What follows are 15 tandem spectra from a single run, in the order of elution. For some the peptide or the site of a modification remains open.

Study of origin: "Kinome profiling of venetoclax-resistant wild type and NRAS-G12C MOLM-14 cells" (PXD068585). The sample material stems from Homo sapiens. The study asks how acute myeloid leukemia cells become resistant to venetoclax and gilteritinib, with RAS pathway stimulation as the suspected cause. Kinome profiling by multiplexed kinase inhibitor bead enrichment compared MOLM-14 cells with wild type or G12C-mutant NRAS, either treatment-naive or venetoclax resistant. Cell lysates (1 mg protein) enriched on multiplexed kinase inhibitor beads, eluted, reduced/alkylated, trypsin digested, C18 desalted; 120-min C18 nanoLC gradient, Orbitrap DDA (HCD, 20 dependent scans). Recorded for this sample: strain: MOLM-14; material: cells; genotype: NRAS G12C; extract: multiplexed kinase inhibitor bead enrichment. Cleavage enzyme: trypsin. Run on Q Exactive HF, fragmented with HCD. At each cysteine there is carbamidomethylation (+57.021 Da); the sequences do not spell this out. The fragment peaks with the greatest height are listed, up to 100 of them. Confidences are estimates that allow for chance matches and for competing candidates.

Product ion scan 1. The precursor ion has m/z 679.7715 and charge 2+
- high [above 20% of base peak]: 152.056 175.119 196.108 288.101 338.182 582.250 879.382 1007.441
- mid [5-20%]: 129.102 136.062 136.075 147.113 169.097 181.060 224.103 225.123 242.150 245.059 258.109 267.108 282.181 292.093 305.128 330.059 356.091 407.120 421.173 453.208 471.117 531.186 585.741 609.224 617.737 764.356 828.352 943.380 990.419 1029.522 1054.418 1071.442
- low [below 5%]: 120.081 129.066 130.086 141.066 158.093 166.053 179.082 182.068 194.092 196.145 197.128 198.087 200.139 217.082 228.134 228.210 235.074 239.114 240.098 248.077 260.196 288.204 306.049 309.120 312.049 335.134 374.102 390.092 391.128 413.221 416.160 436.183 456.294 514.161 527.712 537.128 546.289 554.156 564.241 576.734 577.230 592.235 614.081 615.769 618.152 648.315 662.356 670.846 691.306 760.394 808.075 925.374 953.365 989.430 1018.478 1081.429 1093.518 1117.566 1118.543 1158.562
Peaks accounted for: y1 = 175.119 | y2 = 338.182 | y3 = 453.208 | y4 = 582.250 | y6 = 828.352 | y7 = 943.380 | y8 = 1071.442 | b2 = 288.101 | b3 = 416.160 | b4 = 531.186 | y1-NH3 = 158.093 | y3-NH3 = 436.183 | y4-H2O = 564.241 | y6-CH4SO = 764.356 | y7-CH4SO = 879.382 | y7-H2O = 925.374 | y8-CH4SO = 1007.441 | y8-NH3 = 1054.418 | y8-NH3++ = 527.712 | b4-NH3 = 514.161 | a1 = 129.066 | QDM(ox) internal = 391.128 | immonium Y = 136.075
Assignment: (ac)-NMQDM(ox)VEDYR
Chance of being right: 90%
Mods: acetylation on the N-terminus and oxidation on M5; Bonds covered: 7 of 9; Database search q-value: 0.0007; Protein: Keratin, type II cytoskeletal 1 (KRT1, P04264); Stretches of unproven order: N1-M2, M5-V6

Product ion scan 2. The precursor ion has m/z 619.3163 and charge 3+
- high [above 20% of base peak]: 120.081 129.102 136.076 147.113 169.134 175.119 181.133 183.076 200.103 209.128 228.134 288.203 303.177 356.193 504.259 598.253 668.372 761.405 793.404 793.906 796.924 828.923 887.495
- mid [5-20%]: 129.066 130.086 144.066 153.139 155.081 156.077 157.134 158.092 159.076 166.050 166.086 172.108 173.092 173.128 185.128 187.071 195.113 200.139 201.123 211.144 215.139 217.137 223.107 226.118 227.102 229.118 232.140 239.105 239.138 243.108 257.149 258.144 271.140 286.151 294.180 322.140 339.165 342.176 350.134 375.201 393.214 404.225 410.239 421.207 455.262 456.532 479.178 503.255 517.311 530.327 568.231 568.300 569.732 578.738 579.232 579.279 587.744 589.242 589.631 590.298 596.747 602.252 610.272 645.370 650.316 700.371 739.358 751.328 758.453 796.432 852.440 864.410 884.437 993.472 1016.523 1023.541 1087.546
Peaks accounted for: y1 = 175.119 | y2 = 288.203 | y3++ = 209.128 | y4 = 530.327 | y9 = 1087.546 | y12++ = 700.371 | y14++ = 793.404 | y15++ = 828.923 | b2 = 200.103 | b3 = 271.140 | y1-NH3 = 158.092 | y9-CH4SO = 1023.541 | y12-CH4SO++ = 668.372 | y14-CH4SO++ = 761.405 | y15-CH4SO++ = 796.924 | y16-NH3++ = 884.437 | b2-NH3 = 183.076 | a2 = 172.108 | y14++ M+1 = 793.906
Assignment: AQAGEGVRPSPM(ox)Q(deam)LELR
Chance of being right: 95%
Mods: oxidation on M12 and deamidation on Q13; Bonds covered: 8 of 16; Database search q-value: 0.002; Protein: Pyridoxal kinase (PDXK, O00764); Stretches of unproven order: A1-Q2, G4-E5, G6-R8, P9-Q13

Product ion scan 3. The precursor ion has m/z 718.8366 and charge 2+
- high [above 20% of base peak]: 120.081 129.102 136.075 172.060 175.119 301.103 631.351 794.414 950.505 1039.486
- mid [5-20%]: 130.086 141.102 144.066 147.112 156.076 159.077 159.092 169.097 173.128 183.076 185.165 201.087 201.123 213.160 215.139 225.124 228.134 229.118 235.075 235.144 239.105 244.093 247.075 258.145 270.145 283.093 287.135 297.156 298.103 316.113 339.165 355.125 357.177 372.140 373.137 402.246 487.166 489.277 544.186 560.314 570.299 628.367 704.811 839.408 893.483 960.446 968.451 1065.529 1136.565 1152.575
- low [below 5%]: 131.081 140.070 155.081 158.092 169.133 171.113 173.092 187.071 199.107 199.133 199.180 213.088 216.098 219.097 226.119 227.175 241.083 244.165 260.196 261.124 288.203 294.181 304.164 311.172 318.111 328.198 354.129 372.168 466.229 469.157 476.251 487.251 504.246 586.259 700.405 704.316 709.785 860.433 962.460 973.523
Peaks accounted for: y1 = 175.119 | y2 = 288.203 | y4 = 402.246 | y5 = 489.277 | y6 = 560.314 | y7 = 631.351 | y8 = 794.414 | y9 = 893.483 | y10 = 950.505 | y11 = 1065.529 | y12 = 1136.565 | b1 = 172.060 | b2 = 301.103 | b3 = 372.140 | b4 = 487.166 | b5 = 544.186 | y1-NH3 = 158.092 | y3-NH3 = 328.198 | b2-H2O = 283.093 | b3-H2O = 354.129 | b4-H2O = 469.157 | a1 = 144.066 | AS-CO internal = 131.081 | AS internal = 159.077 | GL internal = 171.113 | EA-CO internal = 173.092 | EA-H2O internal = 183.076 | AD internal = 187.071 | EA internal = 201.087 | ASG internal = 216.098 | GGL internal = 228.134 | ADG internal = 244.093 | AASG internal = 287.135 | EAD-H2O internal = 298.103 | EAD internal = 316.113 | EADG internal = 373.137 | immonium Y = 136.075
Assignment: (ac)-EEADGVYAASGGLR
Chance of being right: 90%
Mods: acetylation on the N-terminus; Bonds covered: 12 of 13; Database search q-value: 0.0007; Protein: Tyrosine-protein kinase Fes/Fps (FES, P07332); Stretches of unproven order: none

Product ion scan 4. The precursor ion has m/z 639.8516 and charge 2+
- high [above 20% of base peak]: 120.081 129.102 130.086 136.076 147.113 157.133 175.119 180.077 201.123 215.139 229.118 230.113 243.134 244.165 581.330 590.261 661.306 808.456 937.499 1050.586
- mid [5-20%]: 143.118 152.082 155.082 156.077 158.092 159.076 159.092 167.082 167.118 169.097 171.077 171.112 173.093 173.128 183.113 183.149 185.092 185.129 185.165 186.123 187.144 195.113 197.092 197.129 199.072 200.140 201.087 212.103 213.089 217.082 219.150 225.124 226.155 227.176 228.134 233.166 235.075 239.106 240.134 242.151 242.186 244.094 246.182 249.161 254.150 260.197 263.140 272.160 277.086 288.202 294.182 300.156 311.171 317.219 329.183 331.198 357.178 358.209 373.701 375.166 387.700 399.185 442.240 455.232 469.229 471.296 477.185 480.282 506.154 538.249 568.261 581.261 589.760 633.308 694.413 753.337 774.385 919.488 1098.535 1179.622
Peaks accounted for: y1 = 147.113 | y2 = 246.182 | y3 = 317.219 | y4 = 480.282 | y5 = 581.330 | y6 = 694.413 | y7 = 808.456 | y8 = 937.499 | y9 = 1050.586 | y10 = 1179.622 | b2 = 229.118 | y1-H2O = 129.102 | y1-NH3 = 130.086 | y8-H2O = 919.488 | b5-NH3 = 568.261 | a2 = 201.123 | NLT-H2O internal = 311.171 | NLT internal = 329.183 | IQ(deam)N internal = 357.178 | immonium Y = 136.076
Assignment: VEIQ(deam)NLTYAVK
Chance of being right: 99%
Mods: deamidation on Q4; Bonds covered: 10 of 10; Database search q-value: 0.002; Protein: Interleukin-1 receptor-associated kinase 3 (IRAK3, Q9Y616); Stretches of unproven order: none

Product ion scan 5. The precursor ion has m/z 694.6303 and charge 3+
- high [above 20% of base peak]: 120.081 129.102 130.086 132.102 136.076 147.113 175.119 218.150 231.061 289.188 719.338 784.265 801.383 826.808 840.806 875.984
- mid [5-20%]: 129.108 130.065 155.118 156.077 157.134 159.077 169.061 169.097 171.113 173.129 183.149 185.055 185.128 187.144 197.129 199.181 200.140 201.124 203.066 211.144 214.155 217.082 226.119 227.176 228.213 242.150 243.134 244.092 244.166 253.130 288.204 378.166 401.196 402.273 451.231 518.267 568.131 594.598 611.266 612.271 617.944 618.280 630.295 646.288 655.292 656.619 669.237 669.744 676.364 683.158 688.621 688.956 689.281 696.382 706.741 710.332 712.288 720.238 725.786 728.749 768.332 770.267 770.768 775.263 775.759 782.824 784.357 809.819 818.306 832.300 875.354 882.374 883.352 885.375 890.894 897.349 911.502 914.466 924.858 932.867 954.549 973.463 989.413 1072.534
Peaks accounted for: y1 = 147.113 | y2 = 218.150 | y3 = 289.188 | y4 = 402.273 | y12++ = 719.338 | y15++ = 890.894 | y16+++ = 617.944 | b2 = 231.061 | y1-H2O = 129.102 | y1-NH3 = 130.086 | y2-H2O = 200.140 | y2-NH3 = 201.124 | y12-H2O++ = 710.332 | y13-NH3++ = 768.332 | y15-NH3++ = 882.374 | a2 = 203.066 | p-H2O+++ = 688.621 | p-NH3+++ = 688.956 | y16+++ M+1 = 618.280
Assignment: DDANNDPQWSEEQLIAAK with a calcium ion in place of two protons (+37.947 Da) (unlocalised)
Chance of being right: 40%
Alternative assignments: something else (60%)

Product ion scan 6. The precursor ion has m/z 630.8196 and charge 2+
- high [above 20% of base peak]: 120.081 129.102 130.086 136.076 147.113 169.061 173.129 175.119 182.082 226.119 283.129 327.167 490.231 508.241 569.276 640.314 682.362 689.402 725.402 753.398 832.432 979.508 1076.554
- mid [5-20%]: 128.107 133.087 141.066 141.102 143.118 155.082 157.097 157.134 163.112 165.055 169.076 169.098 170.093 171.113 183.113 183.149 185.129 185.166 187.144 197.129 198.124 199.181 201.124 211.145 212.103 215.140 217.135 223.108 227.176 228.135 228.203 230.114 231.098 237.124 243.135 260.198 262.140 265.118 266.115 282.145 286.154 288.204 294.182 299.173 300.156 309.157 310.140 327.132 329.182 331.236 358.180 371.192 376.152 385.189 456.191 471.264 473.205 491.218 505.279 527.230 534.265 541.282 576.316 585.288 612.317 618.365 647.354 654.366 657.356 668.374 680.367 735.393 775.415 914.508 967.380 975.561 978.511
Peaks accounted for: y1 = 182.082 | y2 = 283.129 | y4 = 508.241 | b2 = 169.098 | b3 = 226.119 | b6 = 527.230 | b7 = 640.314 | b8 = 753.398 | b10 = 978.511 | y2-H2O = 265.118 | y4-H2O = 490.231 | y4-NH3 = 491.218 | b7-CH4SO = 576.316 | b8-CH4SO = 689.402 | b8-H2O = 735.393 | b10-CH4SO = 914.508 | a2 = 141.102 | a3 = 198.124 | a7 = 612.317 | a8 = 725.402 | PGG internal = 212.103 | PGGP internal = 309.157 | PQT internal = 327.167 | PM(ox)L internal = 358.180 | PGGPM(ox) internal = 456.191 | PM(ox)LL internal = 471.264 | PGGPM(ox)L internal = 569.276 | immonium Y = 136.076
Assignment: APGGPM(ox)LLPQTY
Chance of being right: 95%
Mods: oxidation on M6; Bonds covered: 7 of 11; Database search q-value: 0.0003; Protein: Spliceosome associated factor 3, U4/U6 recycling protein (SART3, Q15020); Specificity: one end was not made by the enzyme; Stretches of unproven order: A1-P2, G4-M6, P9-Q10

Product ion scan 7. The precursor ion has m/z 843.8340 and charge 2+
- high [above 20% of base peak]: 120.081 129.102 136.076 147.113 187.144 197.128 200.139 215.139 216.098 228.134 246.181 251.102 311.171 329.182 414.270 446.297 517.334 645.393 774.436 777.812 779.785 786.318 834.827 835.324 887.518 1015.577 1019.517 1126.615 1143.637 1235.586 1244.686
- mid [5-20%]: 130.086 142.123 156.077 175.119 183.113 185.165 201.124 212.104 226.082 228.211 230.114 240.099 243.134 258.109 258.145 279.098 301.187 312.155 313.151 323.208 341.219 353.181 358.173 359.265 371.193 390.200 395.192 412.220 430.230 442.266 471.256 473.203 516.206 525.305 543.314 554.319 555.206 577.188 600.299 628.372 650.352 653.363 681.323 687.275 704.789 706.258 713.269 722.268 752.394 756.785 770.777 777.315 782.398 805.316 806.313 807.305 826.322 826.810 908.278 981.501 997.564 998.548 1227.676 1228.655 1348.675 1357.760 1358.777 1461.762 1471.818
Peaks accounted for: y1 = 147.113 | y3 = 390.200 | y5 = 650.352 | y11++ = 704.789 | y12++ = 786.318 | b2 = 279.098 | b7 = 908.278 | y1-H2O = 129.102 | y1-NH3 = 130.086 | y2-H2O = 258.145 | y12-H2O++ = 777.315 | y12-NH3++ = 777.812 | a2 = 251.102 | p-H2O++ = 834.827 | p-NH3++ = 835.324 | immonium F = 120.081 | immonium Y = 136.076
Assignment: DYSNFDQEFLNEK with a calcium ion in place of two protons (+37.947 Da); the site is not settled
Chance of being right: 60%
Alternative assignments: something else (40%)

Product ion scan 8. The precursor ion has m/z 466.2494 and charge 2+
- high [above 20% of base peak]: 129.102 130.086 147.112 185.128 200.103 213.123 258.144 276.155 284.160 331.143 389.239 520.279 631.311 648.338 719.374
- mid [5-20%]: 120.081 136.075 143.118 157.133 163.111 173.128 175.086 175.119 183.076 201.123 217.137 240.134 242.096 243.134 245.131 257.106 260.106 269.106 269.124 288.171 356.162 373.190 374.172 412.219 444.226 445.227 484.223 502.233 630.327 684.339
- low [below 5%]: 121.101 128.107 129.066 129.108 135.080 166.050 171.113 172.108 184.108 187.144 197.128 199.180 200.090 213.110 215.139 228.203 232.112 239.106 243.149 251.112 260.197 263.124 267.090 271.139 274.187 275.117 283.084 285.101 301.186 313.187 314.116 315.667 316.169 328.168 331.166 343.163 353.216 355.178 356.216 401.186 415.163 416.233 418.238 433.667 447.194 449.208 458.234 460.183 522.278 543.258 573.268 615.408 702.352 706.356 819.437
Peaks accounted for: y1 = 147.112 | y2 = 276.155 | y3 = 389.239 | y4 = 520.279 | y5 = 648.338 | y6 = 719.374 | b2 = 213.123 | b3 = 284.160 | b4 = 412.219 | b5 = 543.258 | y1-H2O = 129.102 | y1-NH3 = 130.086 | y2-H2O = 258.144 | y5-H2O = 630.327 | y5-NH3 = 631.311 | y5-H2O++ = 315.667 | y6-NH3 = 702.352 | a2 = 185.128 | AQ-CO internal = 172.108 | AQ internal = 200.103 | LE-CO internal = 215.139 | ML-CO internal = 217.137 | QM-CO internal = 232.112 | LE internal = 243.134 | ML internal = 245.131 | QM internal = 260.106 | IAQ internal = 313.187 | AQM internal = 331.143 | MLE-H2O internal = 356.162 | QML internal = 373.190 | MLE internal = 374.172 | IAQM internal = 444.226 | QMLE internal = 502.233
Assignment: (ac)-GIAQMLEK
Chance of being right: 90%
Mods: acetylation on the N-terminus; Bonds covered: 6 of 7; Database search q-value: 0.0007; Protein: Casein kinase II subunit beta (CSNK2B, P67870); Stretches of unproven order: G1-I2

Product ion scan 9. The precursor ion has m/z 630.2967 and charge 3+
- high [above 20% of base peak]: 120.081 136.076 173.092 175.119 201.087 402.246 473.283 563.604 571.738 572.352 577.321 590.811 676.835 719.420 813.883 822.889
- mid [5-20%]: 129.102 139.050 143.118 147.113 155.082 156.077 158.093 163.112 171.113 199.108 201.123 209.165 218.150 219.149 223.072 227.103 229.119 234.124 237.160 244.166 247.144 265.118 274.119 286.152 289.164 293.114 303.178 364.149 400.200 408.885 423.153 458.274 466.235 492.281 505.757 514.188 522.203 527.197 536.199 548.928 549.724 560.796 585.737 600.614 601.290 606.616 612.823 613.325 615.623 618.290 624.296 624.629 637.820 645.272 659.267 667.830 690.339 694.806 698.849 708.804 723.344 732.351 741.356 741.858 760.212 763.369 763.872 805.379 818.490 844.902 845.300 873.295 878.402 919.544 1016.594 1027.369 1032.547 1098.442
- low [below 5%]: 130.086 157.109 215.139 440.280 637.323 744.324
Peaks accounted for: y1 = 175.119 | y3 = 303.178 | y4 = 402.246 | y5 = 473.283 | y6 = 572.352 | y7 = 719.420 | y8 = 818.490 | y9 = 919.544 | y10 = 1016.594 | y14++ = 698.849 | y15++ = 763.369 | y16++ = 844.902 | y16+++ = 563.604 | y17+++ = 606.616 | b2 = 201.087 | b3 = 364.149 | b7 = 760.212 | b8 = 873.295 | y1-H2O = 157.109 | y1-NH3 = 158.093 | y3-NH3 = 286.152 | y14-NH3++ = 690.339 | a2 = 173.092 | a8 = 845.300 | p-H2O+++ = 624.296 | GI-CO internal = 143.118 | GI internal = 171.113 | PT internal = 199.108 | TV internal = 201.123 | VF-CO internal = 219.149 | VF internal = 247.144 | EY-CO internal = 265.118 | EY internal = 293.114 | immonium F = 120.081 | immonium Y = 136.076 | p-H2O+++ M+1 = 624.629 | y15++ M+1 = 763.872
Assignment: AEYEGDGIPTVFVAVAGR with a calcium ion in place of two protons (+37.947 Da) (unlocalised)
Chance of being right: 90%
Protein: Bifunctional phosphoribosylaminoimidazole carboxylase/phosphoribosylaminoimidazole succinocarboxamide synthetase (PAICS, P22234)

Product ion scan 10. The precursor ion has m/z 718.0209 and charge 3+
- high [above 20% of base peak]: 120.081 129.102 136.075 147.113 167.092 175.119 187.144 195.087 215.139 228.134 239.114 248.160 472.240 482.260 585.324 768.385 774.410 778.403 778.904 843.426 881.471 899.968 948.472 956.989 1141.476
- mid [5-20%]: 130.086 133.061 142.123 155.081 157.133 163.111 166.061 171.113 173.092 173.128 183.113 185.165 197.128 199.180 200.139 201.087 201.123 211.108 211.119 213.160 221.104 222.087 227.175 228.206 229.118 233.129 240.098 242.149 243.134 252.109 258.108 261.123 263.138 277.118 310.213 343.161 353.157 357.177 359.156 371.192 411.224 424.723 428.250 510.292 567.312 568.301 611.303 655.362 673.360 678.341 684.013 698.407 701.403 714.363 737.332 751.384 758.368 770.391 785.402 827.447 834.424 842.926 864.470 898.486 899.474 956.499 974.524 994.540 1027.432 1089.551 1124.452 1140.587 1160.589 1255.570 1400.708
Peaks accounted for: y1 = 147.113 | y2 = 248.160 | y3 = 411.224 | y4 = 482.260 | y5 = 611.303 | y6 = 758.368 | y9 = 1027.432 | y10 = 1141.476 | b2 = 215.139 | b4 = 472.240 | b5 = 585.324 | b6 = 698.407 | b7 = 827.447 | b8 = 898.486 | y1-H2O = 129.102 | y1-NH3 = 130.086 | y10-NH3 = 1124.452 | b2-H2O = 197.128 | b5-H2O = 567.312 | b5-NH3 = 568.301 | b9-NH3 = 994.540 | a2 = 187.144 | TEQ internal = 359.156 | EQL internal = 371.192 | immonium F = 120.081 | immonium Y = 136.075
Assignment: ITEQLIEAINN(-nh3)GDFEAYTK
Chance of being right: 45%
Alternative assignments: ITEQLIEAIN(-nh3)NGDFEAYTK (25%); something else (30%)

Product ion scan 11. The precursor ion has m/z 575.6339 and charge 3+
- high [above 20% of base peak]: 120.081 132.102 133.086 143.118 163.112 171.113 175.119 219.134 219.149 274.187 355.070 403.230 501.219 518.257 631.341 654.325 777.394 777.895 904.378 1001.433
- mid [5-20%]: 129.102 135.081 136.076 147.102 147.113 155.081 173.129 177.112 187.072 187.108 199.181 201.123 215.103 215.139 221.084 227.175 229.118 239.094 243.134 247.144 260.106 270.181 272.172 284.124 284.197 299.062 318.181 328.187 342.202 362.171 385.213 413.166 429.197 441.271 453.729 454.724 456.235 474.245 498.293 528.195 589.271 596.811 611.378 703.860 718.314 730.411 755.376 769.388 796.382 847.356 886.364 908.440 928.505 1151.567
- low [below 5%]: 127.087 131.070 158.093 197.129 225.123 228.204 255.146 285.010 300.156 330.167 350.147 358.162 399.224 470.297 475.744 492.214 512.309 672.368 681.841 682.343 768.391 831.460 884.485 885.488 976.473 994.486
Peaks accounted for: y1 = 175.119 | y2 = 272.172 | y3 = 474.245 | y4 = 589.271 | y5 = 718.314 | y6 = 847.356 | y7 = 904.378 | y8 = 1001.433 | y8++ = 501.219 | b2 = 227.175 | b3 = 342.202 | b4 = 441.271 | b6 = 611.378 | y1-NH3 = 158.093 | y2-NH3 = 255.146 | y3-H2O = 456.235 | y7-H2O = 886.364 | y8-H2O++ = 492.214 | a2 = 199.181 | VIG internal = 270.181 | PGE internal = 284.124 | IGL internal = 284.197 | LDV internal = 328.187 | PGEE internal = 413.166 | PGEED internal = 528.195
Assignment: ILDVIGLPGEEDW(ox)PR
Chance of being right: 75%
Alternative assignments: something else (25%)

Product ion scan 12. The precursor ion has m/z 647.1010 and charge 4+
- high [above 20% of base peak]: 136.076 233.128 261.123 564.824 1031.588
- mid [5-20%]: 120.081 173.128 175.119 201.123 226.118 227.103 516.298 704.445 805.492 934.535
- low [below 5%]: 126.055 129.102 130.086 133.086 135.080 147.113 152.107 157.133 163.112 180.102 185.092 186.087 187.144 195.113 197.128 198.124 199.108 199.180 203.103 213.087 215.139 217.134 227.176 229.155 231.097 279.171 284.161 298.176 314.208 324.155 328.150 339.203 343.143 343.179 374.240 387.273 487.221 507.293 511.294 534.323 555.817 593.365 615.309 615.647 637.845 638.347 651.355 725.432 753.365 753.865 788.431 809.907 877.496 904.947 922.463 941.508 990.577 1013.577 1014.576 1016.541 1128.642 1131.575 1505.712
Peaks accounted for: y1 = 147.113 | y3 = 374.240 | y4 = 511.294 | y6 = 725.432 | y8 = 941.508 | y9 = 1131.575 | y13 = 1505.712 | y13++ = 753.365 | y14++ = 809.907 | y16++ = 922.463 | y16+++ = 615.309 | b2 = 201.123 | b3 = 314.208 | y1-H2O = 129.102 | y1-NH3 = 130.086 | a2 = 173.128 | y16+++ M+1 = 615.647 | y13++ M+1 = 753.865
Assignment: SLLLTTIPQIGSTEW(kyn)SETLHNLK
Chance of being right: 40%
Alternative assignments: something else (60%)

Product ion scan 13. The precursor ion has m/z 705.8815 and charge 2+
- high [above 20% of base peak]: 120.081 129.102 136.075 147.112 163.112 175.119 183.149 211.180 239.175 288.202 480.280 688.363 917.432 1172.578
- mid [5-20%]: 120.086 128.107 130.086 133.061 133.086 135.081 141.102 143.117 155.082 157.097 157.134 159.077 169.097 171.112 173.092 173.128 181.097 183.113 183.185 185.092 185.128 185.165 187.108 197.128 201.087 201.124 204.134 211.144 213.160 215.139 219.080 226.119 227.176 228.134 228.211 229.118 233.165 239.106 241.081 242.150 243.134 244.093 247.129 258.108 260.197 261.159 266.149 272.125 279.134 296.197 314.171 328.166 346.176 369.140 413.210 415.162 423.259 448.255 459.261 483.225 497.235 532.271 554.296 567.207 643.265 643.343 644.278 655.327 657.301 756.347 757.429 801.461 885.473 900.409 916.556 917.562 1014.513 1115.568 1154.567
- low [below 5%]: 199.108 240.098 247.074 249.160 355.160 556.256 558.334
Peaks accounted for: y1 = 147.112 | y2 = 260.197 | y3 = 423.259 | y4 = 480.280 | y5 = 643.343 | y7 = 885.473 | y8 = 1014.513 | y9 = 1115.568 | y10 = 1172.578 | b2 = 239.175 | b3 = 296.197 | b6 = 655.327 | y1-H2O = 129.102 | y1-NH3 = 130.086 | y10-H2O = 1154.567 | a2 = 211.180 | LYGY internal = 497.235 | immonium Y = 136.075
Assignment: (+26)-VLGTEELYGYLK
Chance of being right: 75%
Alternative assignments: something else (25%)

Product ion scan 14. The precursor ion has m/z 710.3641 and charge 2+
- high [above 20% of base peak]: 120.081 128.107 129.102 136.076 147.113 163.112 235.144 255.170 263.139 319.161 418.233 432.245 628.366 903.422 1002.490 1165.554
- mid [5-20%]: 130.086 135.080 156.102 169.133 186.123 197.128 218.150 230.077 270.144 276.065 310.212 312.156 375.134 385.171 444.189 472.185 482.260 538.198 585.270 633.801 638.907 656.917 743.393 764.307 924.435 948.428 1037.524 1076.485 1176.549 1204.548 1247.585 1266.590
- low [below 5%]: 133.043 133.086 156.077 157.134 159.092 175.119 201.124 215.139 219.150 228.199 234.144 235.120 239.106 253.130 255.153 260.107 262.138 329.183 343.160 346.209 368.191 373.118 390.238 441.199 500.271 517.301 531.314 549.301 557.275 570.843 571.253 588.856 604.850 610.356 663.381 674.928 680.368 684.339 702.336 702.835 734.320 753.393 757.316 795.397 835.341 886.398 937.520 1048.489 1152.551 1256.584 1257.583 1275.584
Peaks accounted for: y1 = 147.113 | y2 = 262.138 | y3 = 319.161 | y4 = 432.245 | y5 = 531.314 | y6 = 628.366 | y7 = 743.393 | y8 = 903.422 | y9 = 1002.490 | y10 = 1165.554 | b1 = 156.102 | b2 = 255.170 | b3 = 418.233 | b4 = 517.301 | y1-H2O = 129.102 | y1-NH3 = 130.086 | y6-H2O = 610.356 | y8-NH3 = 886.398 | y11-NH3 = 1247.585 | a1 = 128.107 | a3 = 390.238 | PV-CO internal = 169.133 | PV internal = 197.128 | VY-CO internal = 235.144 | VC internal = 260.107 | VY internal = 263.139 | CD internal = 276.065 | PVL internal = 310.212 | DPV internal = 312.156 | CDP internal = 373.118 | VCD internal = 375.134 | VCDP internal = 472.185 | PVLGD internal = 482.260 | YVCD internal = 538.198 | immonium C(cam) = 133.043 | immonium Y = 136.076
Assignment: (ac)-LVYVCDPVLGDK
Chance of being right: 85%
Alternative assignments: something else (15%)
Mods: acetylation on the N-terminus; Bonds covered: 11 of 11; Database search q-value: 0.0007; Protein: Pyridoxal kinase (PDXK, O00764); Stretches of unproven order: none

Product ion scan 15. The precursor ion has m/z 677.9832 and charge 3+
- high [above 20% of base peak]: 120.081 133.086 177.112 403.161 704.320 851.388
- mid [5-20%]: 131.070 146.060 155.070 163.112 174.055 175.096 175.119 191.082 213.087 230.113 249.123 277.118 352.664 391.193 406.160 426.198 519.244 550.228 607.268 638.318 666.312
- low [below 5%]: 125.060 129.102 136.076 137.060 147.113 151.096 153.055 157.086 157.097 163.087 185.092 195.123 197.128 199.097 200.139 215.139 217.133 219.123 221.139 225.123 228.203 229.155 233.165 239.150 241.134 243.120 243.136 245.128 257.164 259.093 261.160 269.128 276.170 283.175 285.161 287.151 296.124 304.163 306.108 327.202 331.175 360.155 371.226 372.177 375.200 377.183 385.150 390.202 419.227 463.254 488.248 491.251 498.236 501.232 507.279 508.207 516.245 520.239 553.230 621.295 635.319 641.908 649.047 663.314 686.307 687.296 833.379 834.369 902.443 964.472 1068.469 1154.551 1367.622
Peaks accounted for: y1 = 175.119 | y2 = 304.163 | y3 = 391.193 | y4 = 520.239 | y5 = 607.268 | y6 = 704.320 | y6++ = 352.664 | y7 = 851.388 | y7++ = 426.198 | y8 = 964.472 | y9 = 1154.551 | b2 = 277.118 | b3 = 406.160 | b4 = 519.244 | b5 = 666.312 | b8 = 1068.469 | y6-H2O = 686.307 | y6-NH3 = 687.296 | y7-H2O = 833.379 | y7-NH3 = 834.369 | b4-H2O = 501.232 | a2 = 249.123 | a4 = 491.251 | a5 = 638.318 | PS-CO internal = 157.097 | PS internal = 185.092 | PD internal = 213.087 | EL-CO internal = 215.139 | FP-CO internal = 217.133 | EL-H2O internal = 225.123 | LF-CO internal = 233.165 | EL internal = 243.136 | FP internal = 245.128 | EE internal = 259.093 | LF internal = 261.160 | DW(kyn) internal = 306.108 | FPD internal = 360.155 | EEL internal = 372.177 | ELF internal = 390.202 | PDW(kyn) internal = 403.161 | PDW(kyn)I internal = 516.245 | FPDW(kyn) internal = 550.228 | PDW(kyn)IF internal = 663.314 | immonium F = 120.081
Assignment: FEELFPDW(kyn)IFPSESER
Chance of being right: 90%
Mods: oxidation to kynurenine on W8; Bonds covered: 13 of 15; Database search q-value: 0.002; Protein: Mitogen-activated protein kinase 9 (MAPK9, P45984); Stretches of unproven order: F1-E2, P6-D7